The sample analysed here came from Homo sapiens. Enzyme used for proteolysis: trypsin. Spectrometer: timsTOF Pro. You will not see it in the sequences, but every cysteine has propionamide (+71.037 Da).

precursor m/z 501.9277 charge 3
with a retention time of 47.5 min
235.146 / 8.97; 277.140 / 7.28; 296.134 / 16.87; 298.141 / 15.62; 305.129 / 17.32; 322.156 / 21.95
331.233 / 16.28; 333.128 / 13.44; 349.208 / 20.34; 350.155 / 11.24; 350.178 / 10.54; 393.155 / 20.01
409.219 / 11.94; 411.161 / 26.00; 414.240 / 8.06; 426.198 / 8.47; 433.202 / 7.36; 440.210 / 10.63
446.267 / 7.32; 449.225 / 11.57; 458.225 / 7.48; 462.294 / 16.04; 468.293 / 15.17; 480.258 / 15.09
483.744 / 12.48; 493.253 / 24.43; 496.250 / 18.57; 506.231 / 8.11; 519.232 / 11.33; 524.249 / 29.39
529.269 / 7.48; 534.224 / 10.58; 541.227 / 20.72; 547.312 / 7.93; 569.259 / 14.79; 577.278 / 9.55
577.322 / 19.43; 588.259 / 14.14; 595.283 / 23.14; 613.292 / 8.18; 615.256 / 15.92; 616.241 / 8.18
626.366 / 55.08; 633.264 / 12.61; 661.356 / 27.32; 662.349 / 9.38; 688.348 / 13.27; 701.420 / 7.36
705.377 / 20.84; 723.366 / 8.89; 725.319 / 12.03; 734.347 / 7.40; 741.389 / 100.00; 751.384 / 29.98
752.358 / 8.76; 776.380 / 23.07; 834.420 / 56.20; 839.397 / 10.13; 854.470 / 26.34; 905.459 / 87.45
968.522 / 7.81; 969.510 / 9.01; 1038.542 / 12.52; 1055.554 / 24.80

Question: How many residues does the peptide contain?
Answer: 13 residues in total.

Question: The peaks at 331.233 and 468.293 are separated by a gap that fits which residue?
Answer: A gap of 137.060 fits histidine (H), residue mass 137.059.

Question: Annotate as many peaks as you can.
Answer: a2 322.156; y3 331.233; b2 350.155; internal GTHI 409.219; internal VSNI 414.240; b3 449.225; y4 468.293; precursor-NH3+++ 496.250; y6 626.366; b5-NH3 633.264; y7-H2O 723.366; y7 741.389; y8 854.470; y9 968.522; y10-NH3 1038.542; y10 1055.554

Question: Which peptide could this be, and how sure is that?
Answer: WYVSNIDGTHIAK (prob. 0.99)

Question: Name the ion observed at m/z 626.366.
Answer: The ion y6 accounts for m/z 626.366: the last 6 residues (GTHIAK), charge 1+.

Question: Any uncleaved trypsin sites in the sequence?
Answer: No.

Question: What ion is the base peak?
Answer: Identity of m/z 741.389: y7 - the last 7 residues (DGTHIAK), charge 1+.

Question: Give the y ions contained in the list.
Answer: y3, y4, y6, y7, y8, y9 and y10.